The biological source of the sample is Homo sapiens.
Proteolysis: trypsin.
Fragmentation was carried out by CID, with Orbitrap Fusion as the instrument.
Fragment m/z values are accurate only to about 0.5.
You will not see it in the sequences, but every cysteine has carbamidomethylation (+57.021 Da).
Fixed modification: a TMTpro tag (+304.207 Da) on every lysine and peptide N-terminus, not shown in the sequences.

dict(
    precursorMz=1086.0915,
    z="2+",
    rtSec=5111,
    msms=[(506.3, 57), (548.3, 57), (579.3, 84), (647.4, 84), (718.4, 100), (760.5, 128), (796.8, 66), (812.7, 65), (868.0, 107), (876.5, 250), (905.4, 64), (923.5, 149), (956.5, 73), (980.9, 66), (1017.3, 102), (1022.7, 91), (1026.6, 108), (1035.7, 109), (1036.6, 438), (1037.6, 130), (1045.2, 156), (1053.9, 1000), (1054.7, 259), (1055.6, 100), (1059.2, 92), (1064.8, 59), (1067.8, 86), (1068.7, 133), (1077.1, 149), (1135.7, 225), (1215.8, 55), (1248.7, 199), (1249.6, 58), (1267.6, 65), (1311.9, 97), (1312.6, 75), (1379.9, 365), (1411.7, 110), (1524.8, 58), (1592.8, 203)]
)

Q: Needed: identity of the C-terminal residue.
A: Lysine [K].

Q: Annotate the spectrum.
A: y6 1036.6 | y12(2+) 876.5 | b7 1135.7 | b11 1592.8 | y8 1248.7 | precursor-H2O(2+) 1077.1 | b5 923.5 | y6 M+1 1037.6 | b4 760.5 | y9 1411.7 | b3 647.4 | y2 579.3 | b11(2+) 796.8 | y11(2+) 812.7 | b5-H2O 905.4 | y10 1524.8 | y8 M+1 1249.6 | b2 548.3

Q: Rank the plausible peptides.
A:
  DQVIYPDGREDQK, probability 99%